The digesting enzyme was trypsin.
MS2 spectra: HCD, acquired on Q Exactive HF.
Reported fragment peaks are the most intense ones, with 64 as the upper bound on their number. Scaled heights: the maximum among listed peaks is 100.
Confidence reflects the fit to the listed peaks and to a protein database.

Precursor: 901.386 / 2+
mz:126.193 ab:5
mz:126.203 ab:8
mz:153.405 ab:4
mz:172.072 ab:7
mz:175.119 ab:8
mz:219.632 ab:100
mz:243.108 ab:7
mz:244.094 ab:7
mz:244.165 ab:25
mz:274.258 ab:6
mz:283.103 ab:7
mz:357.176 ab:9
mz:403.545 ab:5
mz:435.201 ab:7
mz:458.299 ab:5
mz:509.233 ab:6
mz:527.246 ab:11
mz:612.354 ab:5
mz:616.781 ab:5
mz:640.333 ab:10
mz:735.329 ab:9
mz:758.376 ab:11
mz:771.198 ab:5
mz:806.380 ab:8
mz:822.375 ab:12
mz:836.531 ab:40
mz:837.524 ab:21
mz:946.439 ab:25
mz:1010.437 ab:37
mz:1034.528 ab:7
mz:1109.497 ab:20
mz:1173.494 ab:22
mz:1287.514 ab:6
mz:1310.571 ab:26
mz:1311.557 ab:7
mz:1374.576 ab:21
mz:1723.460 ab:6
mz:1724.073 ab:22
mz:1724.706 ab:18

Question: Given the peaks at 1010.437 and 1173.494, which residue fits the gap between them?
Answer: The separation is 163.057, consistent with tyrosine (Y) at residue mass 163.063.

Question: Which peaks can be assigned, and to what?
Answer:
175.119 y1 +R
435.201 y3 +ME
806.380 y7
1010.437 y9 +GM(ox)
1173.494 y10 +Y
1374.576 y12 +SN
172.072 b2 +GN
243.108 b3 +A
946.439 y9-64
1109.497 y10-64
1310.571 y12-64
283.103 b4-17

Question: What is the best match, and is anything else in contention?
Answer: GNAGQSNYGM(ox)ANSVMER (prob. 90%); alternatively GNAGQSNYGMANSVM(ox)ER (prob. 5%)